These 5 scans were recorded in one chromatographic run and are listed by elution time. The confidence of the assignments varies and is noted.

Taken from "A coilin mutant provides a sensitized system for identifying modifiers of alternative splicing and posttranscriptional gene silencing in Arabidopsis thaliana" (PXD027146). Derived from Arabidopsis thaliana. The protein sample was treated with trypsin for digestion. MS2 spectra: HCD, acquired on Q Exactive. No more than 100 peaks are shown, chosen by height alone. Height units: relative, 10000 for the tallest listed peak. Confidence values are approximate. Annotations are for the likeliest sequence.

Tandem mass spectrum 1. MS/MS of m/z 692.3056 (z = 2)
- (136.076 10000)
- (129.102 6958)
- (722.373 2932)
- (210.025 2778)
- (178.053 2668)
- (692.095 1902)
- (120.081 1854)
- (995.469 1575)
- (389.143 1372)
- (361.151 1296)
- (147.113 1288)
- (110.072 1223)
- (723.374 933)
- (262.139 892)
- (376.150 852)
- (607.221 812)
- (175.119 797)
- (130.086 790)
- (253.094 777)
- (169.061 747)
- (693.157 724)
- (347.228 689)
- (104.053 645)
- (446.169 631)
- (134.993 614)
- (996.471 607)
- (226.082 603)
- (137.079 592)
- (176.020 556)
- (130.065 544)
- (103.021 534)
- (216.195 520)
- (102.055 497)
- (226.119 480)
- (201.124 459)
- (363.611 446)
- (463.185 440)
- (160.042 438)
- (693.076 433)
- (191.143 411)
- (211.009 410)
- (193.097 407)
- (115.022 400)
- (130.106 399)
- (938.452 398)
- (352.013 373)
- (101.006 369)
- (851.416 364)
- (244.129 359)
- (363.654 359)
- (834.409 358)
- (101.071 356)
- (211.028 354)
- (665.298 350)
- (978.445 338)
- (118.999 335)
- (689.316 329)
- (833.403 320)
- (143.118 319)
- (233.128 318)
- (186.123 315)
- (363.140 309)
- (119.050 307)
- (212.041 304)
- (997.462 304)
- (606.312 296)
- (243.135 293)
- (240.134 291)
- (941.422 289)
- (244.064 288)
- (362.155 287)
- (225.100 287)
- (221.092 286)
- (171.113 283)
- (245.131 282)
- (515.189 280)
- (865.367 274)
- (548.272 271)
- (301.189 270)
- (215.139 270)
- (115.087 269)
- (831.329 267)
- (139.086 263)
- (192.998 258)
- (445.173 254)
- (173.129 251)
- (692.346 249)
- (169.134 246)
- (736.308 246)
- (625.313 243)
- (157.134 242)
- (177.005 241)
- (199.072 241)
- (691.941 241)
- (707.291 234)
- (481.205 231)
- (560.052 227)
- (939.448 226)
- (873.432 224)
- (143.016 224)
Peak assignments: 147.113 is y1, 347.228 is y3, 625.313 is y5, 722.373 is y6, 851.416 is y7, 938.452 is y8, 995.469 is y9, 169.061 is b2, 226.082 is b3, 389.143 is b4, 446.169 is b5, 129.102 is y1-H2O, 130.086 is y1-NH3, 833.403 is y7-H2O, 978.445 is y9-NH3, 515.189 is b6-H2O, 361.151 is a4, 376.150 is internal PYD, 463.185 is internal PYDS, 102.055 is imm. E, 136.076 is imm. Y, 130.106 is y1-H2O M+1, 137.079 is imm. Y M+1, 362.155 is a4 M+1, 723.374 is y6 M+1, 939.448 is y8 M+1, 996.471 is y9 M+1
Top hit: AN(-nh3)GYGSEPYDSIK (prob. 70%)
Measured neutral mass: 1382.597 Da

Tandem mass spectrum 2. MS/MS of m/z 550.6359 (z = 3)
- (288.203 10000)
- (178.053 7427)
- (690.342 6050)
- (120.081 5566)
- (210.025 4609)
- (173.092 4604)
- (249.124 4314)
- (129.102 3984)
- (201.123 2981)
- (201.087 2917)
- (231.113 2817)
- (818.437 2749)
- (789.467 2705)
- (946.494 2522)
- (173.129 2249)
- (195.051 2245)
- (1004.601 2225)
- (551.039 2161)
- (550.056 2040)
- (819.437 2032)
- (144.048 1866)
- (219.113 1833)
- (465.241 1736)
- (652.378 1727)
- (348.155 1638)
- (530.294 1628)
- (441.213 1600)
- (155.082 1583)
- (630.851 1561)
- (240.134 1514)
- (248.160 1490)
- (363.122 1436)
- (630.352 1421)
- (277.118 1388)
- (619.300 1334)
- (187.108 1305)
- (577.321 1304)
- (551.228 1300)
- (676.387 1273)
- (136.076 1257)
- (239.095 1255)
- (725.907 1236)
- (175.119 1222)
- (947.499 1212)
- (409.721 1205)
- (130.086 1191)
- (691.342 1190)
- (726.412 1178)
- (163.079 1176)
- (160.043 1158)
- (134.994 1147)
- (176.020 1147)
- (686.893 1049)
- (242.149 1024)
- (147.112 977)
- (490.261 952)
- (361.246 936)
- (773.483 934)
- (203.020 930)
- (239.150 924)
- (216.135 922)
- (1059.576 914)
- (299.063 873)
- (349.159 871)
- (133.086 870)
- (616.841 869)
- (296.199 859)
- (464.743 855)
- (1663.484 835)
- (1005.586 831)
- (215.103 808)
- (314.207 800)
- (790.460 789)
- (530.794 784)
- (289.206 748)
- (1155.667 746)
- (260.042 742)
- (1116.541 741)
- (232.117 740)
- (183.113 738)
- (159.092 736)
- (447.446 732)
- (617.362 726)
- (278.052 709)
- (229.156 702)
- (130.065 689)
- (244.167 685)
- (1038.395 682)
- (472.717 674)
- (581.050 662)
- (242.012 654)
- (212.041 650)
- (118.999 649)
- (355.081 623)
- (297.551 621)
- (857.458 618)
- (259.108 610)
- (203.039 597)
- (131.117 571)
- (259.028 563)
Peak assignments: 175.119 is y1, 288.203 is y2, 490.261 is y4, 619.300 is y5, 690.342 is y6, 818.437 is y7, 409.721 is y7 2+, 946.494 is y8, 1059.576 is y9, 530.294 is y9 2+, 630.352 is y11 2+, 686.893 is y12 2+, 277.118 is b2, 464.743 is y8-H2O 2+, 465.241 is y8-NH3 2+, 259.108 is b2-H2O, 249.124 is a2, 296.199 is internal LSI-H2O, 314.207 is internal LSI, 120.081 is imm. F, 289.206 is y2 M+1, 530.794 is y9 2+ M+1, 630.851 is y11 2+ M+1, 691.342 is y6 M+1, 819.437 is y7 M+1, 947.499 is y8 M+1
Top hit: EFLSIIQKAESDLR via the M+1 peak (prob. 99%)
Mods: none
Bonds covered: 10 of 13
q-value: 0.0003
Measured neutral mass: 1648.886 Da (M+1 peak)

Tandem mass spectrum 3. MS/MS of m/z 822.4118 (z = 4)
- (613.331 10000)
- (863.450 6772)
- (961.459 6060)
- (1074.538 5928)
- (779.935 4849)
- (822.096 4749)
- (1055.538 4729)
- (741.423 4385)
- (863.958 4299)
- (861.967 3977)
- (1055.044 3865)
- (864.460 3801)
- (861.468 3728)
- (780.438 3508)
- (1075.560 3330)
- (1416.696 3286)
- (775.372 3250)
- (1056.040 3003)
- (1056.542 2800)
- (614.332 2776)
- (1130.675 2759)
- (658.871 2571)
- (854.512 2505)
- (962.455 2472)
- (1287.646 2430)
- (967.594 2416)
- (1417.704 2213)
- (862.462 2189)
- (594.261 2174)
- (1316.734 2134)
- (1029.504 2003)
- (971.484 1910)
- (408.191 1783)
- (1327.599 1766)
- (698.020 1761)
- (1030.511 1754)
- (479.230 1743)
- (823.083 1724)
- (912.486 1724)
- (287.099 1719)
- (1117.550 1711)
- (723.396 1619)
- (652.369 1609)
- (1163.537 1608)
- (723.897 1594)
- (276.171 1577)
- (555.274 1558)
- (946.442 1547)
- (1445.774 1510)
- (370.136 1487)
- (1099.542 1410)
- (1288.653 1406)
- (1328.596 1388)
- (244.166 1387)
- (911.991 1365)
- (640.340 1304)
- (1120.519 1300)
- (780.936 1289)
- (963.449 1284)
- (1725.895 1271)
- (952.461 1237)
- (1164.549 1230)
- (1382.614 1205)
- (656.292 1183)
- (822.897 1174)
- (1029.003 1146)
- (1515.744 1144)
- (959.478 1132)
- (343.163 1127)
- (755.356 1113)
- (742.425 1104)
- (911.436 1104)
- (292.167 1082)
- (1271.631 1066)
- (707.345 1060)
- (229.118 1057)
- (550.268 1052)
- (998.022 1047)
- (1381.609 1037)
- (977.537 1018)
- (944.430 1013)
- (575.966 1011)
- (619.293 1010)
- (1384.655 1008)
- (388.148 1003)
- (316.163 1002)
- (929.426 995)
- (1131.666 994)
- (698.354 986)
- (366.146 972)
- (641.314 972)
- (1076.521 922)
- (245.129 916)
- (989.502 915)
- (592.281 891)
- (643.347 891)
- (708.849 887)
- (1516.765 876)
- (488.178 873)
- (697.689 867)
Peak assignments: 775.372 is y7, 961.459 is y8, 1074.538 is y9, 1287.646 is y11, 1416.696 is y12, 708.849 is y12 2+, 1515.744 is y13, 1725.895 is y15, 863.450 is y15 2+, 575.966 is y15 3+, 971.484 is y17 2+, 1029.003 is y18 2+, 276.171 is b2, 959.478 is b9, 1117.550 is b11, 944.430 is y8-NH3, 1076.521 is y19-H2O 2+, 1099.542 is b11-H2O, 550.268 is b11-H2O 2+, 343.163 is internal VEN, 555.274 is internal PLAGTD, 652.369 is internal PLVENV, 863.958 is y15 2+ M+1, 864.460 is y15 2+ M+2, 962.455 is y8 M+1, 1029.504 is y18 2+ M+1, 1288.653 is y11 M+1, 1417.704 is y12 M+1
Top hit: FKPLAGTDEASLDSEPLVENVLWNGN(-nh3)MTKK (prob. 20%); else FKPLAGTDEASLDSEPLVENVLWN(-nh3)GNMTKK (prob. 20%)
Localization is not certain.
Measured neutral mass: 3285.618 Da

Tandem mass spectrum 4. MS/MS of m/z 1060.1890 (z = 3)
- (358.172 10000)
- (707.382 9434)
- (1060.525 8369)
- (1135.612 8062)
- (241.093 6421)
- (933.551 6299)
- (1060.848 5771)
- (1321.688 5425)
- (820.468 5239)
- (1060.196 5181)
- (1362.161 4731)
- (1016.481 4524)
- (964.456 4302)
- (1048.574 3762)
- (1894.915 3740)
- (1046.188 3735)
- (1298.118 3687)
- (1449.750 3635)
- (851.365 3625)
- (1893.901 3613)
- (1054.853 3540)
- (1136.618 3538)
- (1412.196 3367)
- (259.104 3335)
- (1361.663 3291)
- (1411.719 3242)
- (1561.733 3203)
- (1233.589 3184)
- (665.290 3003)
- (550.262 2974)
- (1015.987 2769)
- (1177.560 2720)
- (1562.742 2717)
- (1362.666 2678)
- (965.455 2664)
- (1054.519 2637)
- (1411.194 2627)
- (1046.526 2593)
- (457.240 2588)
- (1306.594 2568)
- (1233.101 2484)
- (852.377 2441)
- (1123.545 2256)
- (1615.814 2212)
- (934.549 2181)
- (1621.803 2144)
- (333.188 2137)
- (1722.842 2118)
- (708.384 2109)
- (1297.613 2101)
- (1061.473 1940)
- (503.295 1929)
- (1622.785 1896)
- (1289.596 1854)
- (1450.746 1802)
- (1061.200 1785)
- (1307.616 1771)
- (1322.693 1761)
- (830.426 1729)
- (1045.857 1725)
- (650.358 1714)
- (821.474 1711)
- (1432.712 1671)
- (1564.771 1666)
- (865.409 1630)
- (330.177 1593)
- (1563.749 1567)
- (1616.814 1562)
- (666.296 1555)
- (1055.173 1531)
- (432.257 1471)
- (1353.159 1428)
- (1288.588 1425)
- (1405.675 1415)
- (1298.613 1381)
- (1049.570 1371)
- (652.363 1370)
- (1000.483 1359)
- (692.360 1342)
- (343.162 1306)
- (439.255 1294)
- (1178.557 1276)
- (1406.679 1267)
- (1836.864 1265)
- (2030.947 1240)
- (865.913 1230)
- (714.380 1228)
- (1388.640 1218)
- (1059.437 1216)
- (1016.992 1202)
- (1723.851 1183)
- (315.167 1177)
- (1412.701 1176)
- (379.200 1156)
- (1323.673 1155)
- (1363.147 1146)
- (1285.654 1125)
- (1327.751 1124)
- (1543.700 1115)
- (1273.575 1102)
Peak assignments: 333.188 is y3, 432.257 is y4, 503.295 is y5, 650.358 is y6, 707.382 is y7, 820.468 is y8, 933.551 is y9, 1048.574 is y10, 1135.612 is y11, 1321.688 is y12, 1449.750 is y13, 1564.771 is y14, 1621.803 is y15, 1722.842 is y16, 1836.864 is y17, 1893.901 is y18, 2030.947 is y19, 1015.987 is y19 2+, 1233.101 is y23 2+, 1297.613 is y24 2+, 1361.663 is y25 2+, 1411.194 is y26 2+, 259.104 is b2, 358.172 is b3, 457.240 is b4, 714.380 is b6, 1285.654 is b11, 865.409 is b16 2+, 1432.712 is y13-NH3, 1353.159 is y25-NH3 2+, 241.093 is b2-H2O, 330.177 is a3, 1054.519 is parent-NH3 3+, 1060.196 is parent 3+, 315.167 is internal KEG, 708.384 is y7 M+1, 821.474 is y8 M+1, 865.913 is b16 2+ M+1, 934.549 is y9 M+1, 1016.481 is y19 2+ M+1, 1049.570 is y10 M+1, 1054.853 is parent-NH3 3+ M+1, 1060.525 is parent 3+ M+1, 1136.618 is y11 M+1, 1298.118 is y24 2+ M+1, 1298.613 is y24 2+ M+2, 1322.693 is y12 M+1, 1362.161 is y25 2+ M+1, 1362.666 is y25 2+ M+2, 1450.746 is y13 M+1, 1723.851 is y16 M+1, 1894.915 is y18 M+1
Top hit: (carb)-SQVVKEGYTIHGNTGDQWSDLLGFAVASR (prob. 85%)
Mods: carbamylation on the N-terminus
Bonds covered: 22 of 28
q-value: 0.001
Measured neutral mass: 3177.545 Da

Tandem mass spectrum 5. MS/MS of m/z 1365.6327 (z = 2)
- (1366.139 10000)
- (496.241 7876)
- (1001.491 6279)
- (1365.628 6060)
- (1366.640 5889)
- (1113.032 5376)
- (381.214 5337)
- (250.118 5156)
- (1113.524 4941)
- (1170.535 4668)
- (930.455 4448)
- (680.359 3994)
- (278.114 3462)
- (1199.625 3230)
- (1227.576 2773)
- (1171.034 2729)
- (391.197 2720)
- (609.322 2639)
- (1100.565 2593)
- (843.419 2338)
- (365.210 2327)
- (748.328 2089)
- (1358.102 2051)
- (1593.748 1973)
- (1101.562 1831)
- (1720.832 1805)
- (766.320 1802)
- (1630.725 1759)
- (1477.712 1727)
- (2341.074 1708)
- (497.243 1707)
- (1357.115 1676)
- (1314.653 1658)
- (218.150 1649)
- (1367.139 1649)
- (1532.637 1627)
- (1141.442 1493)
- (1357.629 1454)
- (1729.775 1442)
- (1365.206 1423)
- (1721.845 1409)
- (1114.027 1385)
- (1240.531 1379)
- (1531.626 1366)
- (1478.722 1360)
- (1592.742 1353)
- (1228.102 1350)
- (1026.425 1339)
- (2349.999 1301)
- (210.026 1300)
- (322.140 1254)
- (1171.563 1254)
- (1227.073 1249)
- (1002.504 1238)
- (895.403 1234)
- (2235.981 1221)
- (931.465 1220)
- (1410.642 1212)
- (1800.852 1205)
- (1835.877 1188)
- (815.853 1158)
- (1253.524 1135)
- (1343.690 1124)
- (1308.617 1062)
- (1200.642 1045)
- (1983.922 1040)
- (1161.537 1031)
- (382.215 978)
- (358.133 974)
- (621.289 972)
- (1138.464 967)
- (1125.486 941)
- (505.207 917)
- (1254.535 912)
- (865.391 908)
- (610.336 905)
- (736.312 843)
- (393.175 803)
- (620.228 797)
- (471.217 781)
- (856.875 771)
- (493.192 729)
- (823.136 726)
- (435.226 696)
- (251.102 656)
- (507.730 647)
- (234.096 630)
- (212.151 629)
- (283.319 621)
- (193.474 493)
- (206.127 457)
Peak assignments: 218.150 is y2, 381.214 is y3, 496.241 is y4, 609.322 is y5, 680.359 is y6, 843.419 is y7, 930.455 is y8, 1001.491 is y9, 1100.565 is y10, 1199.625 is y11, 1314.653 is y12, 1477.712 is y13, 1592.742 is y14, 1720.832 is y15, 1835.877 is y16, 1113.032 is y20 2+, 1170.535 is y21 2+, 1227.073 is y22 2+, 1308.617 is y23 2+, 278.114 is b2, 391.197 is b3, 748.328 is b7, 895.403 is b8, 1253.524 is b11, 1531.626 is b13, 766.320 is b13 2+, 1630.725 is b14, 815.853 is b14 2+, 1729.775 is b15, 865.391 is b15 2+, 1161.537 is y21-H2O 2+, 856.875 is b15-NH3 2+, 250.118 is a2, 1357.115 is parent-NH3 2+, 1365.628 is parent 2+, 251.102 is internal SY, 322.140 is internal ASY, 358.133 is internal N(deam)GGQ, 393.175 is internal ASYA, 435.226 is internal SYAI, 493.192 is internal DYDV, 382.215 is y3 M+1, 497.243 is y4 M+1, 931.465 is y8 M+1, 1101.562 is y10 M+1, 1113.524 is y20 2+ M+1, 1114.027 is y20 2+ M+2, 1171.034 is y21 2+ M+1, 1227.576 is y22 2+ M+1, 1254.535 is b11 M+1, 1366.139 is parent 2+ M+1, 1366.640 is parent 2+ M+2, 1367.139 is parent 2+ M+3, 1478.722 is y13 M+1, 1532.637 is b13 M+1, 1593.748 is y14 M+1, 1721.845 is y15 M+1
Top hit: NYIN(deam)GGQFDKDYDVVASYAIDYAK (prob. 95%)
Mods: deamidation on N4
Bonds covered: 20 of 23
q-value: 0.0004
Measured neutral mass: 2729.251 Da